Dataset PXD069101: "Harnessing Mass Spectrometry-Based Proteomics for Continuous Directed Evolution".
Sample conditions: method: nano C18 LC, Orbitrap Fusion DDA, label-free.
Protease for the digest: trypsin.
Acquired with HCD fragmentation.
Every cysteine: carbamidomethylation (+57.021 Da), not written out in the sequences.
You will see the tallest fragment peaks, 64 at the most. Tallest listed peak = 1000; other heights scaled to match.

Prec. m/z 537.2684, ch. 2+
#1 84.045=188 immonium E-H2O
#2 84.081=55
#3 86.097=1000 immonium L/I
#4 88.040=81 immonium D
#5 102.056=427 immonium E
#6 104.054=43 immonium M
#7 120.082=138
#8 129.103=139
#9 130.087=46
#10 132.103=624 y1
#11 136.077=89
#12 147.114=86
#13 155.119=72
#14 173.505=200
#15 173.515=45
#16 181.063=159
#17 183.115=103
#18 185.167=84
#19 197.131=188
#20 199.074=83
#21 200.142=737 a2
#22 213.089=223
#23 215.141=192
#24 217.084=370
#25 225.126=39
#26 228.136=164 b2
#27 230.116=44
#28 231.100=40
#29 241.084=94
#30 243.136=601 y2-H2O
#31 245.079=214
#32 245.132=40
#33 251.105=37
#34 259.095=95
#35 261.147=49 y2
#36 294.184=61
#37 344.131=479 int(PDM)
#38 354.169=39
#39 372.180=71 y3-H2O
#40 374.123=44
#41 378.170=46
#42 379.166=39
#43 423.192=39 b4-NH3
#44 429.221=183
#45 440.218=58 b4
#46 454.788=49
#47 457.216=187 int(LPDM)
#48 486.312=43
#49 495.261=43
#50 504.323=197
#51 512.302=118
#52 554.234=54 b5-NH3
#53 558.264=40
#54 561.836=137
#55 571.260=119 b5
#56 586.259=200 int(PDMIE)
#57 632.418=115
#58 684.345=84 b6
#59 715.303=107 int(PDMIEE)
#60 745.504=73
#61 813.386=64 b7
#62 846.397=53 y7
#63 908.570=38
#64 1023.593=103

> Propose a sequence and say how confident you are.
NLPDMIEEL
Confidence: near certain, 99%
Alternatives: -

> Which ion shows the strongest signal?
m/z 86.097 is immonium L/I: the immonium ion of leucine or isoleucine.

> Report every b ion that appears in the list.
b2, b4, b5, b6 and b7.